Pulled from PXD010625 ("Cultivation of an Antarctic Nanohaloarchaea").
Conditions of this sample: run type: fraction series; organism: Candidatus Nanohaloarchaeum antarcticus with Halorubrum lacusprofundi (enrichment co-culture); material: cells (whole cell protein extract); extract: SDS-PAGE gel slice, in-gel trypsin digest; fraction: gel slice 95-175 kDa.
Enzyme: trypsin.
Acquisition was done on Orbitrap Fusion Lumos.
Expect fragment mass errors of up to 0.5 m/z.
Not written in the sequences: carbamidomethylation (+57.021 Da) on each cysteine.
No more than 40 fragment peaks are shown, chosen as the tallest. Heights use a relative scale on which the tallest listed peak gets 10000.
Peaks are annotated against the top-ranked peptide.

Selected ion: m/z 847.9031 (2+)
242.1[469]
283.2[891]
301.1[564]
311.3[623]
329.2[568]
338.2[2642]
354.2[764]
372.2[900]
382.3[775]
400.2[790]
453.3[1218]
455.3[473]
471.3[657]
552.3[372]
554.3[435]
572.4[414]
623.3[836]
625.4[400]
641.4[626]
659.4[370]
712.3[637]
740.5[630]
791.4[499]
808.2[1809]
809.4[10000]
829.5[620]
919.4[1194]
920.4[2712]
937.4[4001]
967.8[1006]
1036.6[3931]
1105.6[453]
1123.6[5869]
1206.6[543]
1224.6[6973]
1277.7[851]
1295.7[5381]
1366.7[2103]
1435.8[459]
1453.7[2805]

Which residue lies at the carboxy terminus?
R, arginine.

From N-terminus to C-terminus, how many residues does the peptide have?
Peptide length = 17 residues.

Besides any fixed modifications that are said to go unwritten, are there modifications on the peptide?
No modifications to list.

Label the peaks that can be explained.
ion	m/z
y2	338.2
y5	625.4
y6	712.3
y7	809.4
y8	937.4
y9	1036.6
y10	1123.6
y11	1224.6
y12	1295.7
y13	1366.7
y14	1453.7
b3	242.1
b4	329.2
b5	400.2
b6	471.3
b7	572.4
b8	659.4
y7-H2O	791.4
y8-H2O	919.4
y8-NH3	920.4
y10-H2O	1105.6
y11-H2O	1206.6
y12-H2O	1277.7
y14-H2O	1435.8
b4-H2O	311.3
b5-H2O	382.3
b7-H2O	554.3
b8-H2O	641.4
b9-H2O	740.5
a4	301.1
a5	372.2
y3 or b6-H2O	453.3

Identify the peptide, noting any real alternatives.
AAVSAATSVQPSGDDYR
Est. probability: 99%

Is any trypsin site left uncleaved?
There are none.

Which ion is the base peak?
m/z 809.4 is y7: the last 7 residues (PSGDDYR), charge 1+.

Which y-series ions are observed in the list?
y2, y5, y6, y7, y8, y9, y10, y11, y12, y13 and y14.

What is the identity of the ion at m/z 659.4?
That's b8 at m/z 659.4, in other words the first 8 residues (AAVSAATS), charge 1+.